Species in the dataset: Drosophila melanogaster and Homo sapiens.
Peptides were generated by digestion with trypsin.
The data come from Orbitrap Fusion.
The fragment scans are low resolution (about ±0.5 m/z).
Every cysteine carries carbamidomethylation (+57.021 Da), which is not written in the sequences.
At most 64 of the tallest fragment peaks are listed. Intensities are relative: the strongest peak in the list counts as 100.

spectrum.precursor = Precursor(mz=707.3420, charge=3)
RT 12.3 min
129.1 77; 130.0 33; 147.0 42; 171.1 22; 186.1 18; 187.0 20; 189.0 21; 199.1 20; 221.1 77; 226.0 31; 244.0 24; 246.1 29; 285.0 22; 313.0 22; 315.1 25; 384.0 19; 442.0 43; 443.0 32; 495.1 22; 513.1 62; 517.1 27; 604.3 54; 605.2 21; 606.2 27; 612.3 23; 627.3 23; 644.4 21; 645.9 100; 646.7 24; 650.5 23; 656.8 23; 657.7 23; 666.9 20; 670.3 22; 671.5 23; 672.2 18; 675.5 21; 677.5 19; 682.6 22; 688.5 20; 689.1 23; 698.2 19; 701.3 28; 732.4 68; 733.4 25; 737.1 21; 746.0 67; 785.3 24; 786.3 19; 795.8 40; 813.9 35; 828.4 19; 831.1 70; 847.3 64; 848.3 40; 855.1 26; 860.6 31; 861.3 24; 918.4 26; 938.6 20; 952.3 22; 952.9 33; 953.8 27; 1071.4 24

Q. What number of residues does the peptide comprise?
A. Length: 22 residues.

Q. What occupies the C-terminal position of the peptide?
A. K, lysine.

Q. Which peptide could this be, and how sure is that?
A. {"ESGGEAVNKSENADGASVTAVK": "99%"}

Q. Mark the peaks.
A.
* 129.1 = y1-H2O
* 831.1 = y17 2+
* 732.4 = y8
* 746.0 = y15 2+
* 847.3 = y9
* 513.1 = b6-H2O
* 604.3 = y6
* 147.0 = y1
* 848.3 = y9 iso1
* 795.8 = y16 2+
* 952.9 = y20 2+
* 246.1 = y2
* 701.3 = prec-H2O 3+
* 517.1 = y11 2+ or y5
* 918.4 = y10
* 733.4 = y8 iso1
* 612.3 = b7-H2O
* 313.0 = b4-H2O
* 605.2 = y6 iso1
* 675.5 = y7
* 189.0 = a2
* 199.1 = b2-H2O